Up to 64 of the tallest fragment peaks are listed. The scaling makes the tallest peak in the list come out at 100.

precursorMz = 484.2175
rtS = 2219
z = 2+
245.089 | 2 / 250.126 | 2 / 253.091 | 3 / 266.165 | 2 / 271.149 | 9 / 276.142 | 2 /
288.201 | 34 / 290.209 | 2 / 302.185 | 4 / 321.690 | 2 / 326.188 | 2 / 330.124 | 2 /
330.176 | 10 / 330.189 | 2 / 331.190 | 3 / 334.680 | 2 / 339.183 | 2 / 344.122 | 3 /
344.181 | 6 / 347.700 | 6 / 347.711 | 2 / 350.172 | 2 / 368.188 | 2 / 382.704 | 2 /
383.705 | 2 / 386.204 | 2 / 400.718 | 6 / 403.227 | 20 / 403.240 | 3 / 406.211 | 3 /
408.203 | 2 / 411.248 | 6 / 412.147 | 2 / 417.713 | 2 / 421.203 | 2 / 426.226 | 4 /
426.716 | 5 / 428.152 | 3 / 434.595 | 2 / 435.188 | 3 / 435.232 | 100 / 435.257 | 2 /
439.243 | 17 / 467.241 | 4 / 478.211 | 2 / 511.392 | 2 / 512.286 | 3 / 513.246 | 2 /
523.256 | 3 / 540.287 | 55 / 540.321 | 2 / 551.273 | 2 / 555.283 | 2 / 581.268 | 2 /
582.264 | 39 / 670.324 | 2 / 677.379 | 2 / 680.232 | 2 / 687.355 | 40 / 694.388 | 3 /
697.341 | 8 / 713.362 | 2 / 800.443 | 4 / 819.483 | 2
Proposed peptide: S(+79.97)LFHDIR
Assignment confidence: high, 98%
Molecular formula: C40H63N12O14P
Calculated mass: 966.4324 Da
Matched intensity: 71%
Backbone bonds with an ion: 5 of 6
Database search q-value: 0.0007
From protein: Annexin A10 (ANXA10, Q9UJ72)
Protein positions: 296-302
Observed mass: 966.420 Da
Residues whose order the peaks leave open: I6-R7
Assignments: a2+ = 253.09; y2+ = 288.20; b3-H3PO4+ = 330.18; y5++ = 344.18; y3-NH3+ = 386.20; y6++ = 400.72; y3+ = 403.23; b3+ = 428.15; prec-H3PO4++ = 435.23; b4-H3PO4+ = 467.24; int. LFHD = 513.25; y4-NH3+ = 523.26; y4+ = 540.29; b5-H3PO4+ = 582.26; y5-NH3+ = 670.32; b5+ = 680.23; y5+ = 687.36; y6+ = 800.44

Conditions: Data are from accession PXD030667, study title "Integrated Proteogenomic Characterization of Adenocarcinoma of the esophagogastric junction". The biological source of the sample is Homo sapiens. Cleavage enzyme: trypsin. Source instrument: autoflex.